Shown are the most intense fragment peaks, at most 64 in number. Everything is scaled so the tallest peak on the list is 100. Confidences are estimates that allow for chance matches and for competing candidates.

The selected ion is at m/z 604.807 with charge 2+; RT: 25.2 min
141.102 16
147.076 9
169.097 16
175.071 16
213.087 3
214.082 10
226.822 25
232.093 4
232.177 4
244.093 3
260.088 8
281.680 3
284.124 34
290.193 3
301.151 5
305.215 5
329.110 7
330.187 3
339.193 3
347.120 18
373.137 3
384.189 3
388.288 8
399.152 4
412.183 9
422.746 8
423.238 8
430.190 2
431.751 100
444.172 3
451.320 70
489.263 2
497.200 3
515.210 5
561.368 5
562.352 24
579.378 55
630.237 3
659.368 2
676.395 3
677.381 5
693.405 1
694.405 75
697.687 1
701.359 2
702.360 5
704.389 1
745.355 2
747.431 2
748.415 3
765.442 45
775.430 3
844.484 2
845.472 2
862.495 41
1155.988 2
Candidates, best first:
#1 SSGDPADQK[+304.2071] - confident, 99%
Theoretical neutral mass: 1207.6005 Da | Intensity explained: 88% | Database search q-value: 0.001 | Observed mass: 1207.599 Da | Stretches of unproven order: none
Assignments:
y1	451.320
y2	579.378
y3	694.405
y4	765.442
y5	862.495
y5^2+	431.751
y6^2+	489.263
b2	175.071
b3	232.093
b4	347.120
b5	444.172
b6	515.210
b7	630.237
y2-18	561.368
y2-17	562.352
y3-18	676.395
y3-17	677.381
y4-18	747.431
y4-17	748.415
y5-18	844.484
y5-17	845.472
y5-18^2+	422.746
y5-17^2+	423.238
b3-18	214.082
b4-18	329.110
b6-18	497.200
a2	147.076
int PA-28	141.102
int PA	169.097
int DP	213.087
int DQ	244.093
int SGD	260.088
int DPA	284.124
int DPAD	399.152
int PADQ	412.183
whole tag	305.215

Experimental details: Digest: trypsin. Acquired on Orbitrap Fusion Lumos.